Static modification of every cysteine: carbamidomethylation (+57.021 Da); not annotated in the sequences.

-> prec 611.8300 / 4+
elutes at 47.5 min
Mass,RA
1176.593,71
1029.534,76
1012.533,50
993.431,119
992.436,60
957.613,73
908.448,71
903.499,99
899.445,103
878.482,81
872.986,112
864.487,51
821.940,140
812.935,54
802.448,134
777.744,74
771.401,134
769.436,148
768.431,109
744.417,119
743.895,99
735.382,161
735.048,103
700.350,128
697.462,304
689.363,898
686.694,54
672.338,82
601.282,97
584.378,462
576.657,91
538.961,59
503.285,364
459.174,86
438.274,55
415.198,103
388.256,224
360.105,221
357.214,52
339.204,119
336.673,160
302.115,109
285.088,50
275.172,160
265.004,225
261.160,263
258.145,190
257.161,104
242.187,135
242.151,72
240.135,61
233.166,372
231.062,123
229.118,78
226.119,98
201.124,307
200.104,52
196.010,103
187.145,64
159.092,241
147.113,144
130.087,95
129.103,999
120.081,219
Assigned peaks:
129.10: y1-18
130.09: y1-17
147.11: y1
159.09: imm W
200.10: internal-AQ
201.12: internal-EV-28
229.12: internal-EV
231.06: internal-DD
242.15: internal-QL
242.19: b2
257.16: y2-18
258.15: y2-17
275.17: y2
302.12: internal-WD
336.67: y5-17^2
339.20: b3-18
357.21: b3
360.11: internal-DDE
388.26: y3
415.20: internal-LWD
459.17: internal-DDEV
503.29: y4
601.28: b5
672.34: y5-17
689.36: y5
700.35: b6
735.05: y19^3
735.38: y19^3 M+1
777.74: y20^3
802.45: y6
812.94: b15-18^2
821.94: b15^2
872.99: y15^2
878.48: b16^2
899.45: b8
903.50: y7
1012.53: b9
1176.59: y10
Candidates: {"LKDDEVAQLKKSADTLWDIQK": 0.90}
PTMs: none | Molecular formula: C108H178N28O36 | Monoisotopic mass: 2443.2959 Da | Mass error: -2.0 ppm | Cleavages seen: 15 of 20 | Precursor neutral mass: 2443.291 Da | Stretches of unproven order: D4-E5, A7-Q8, S12-D14

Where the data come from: The sample was prepared from Homo sapiens. Digest: trypsin. Fragmented by HCD.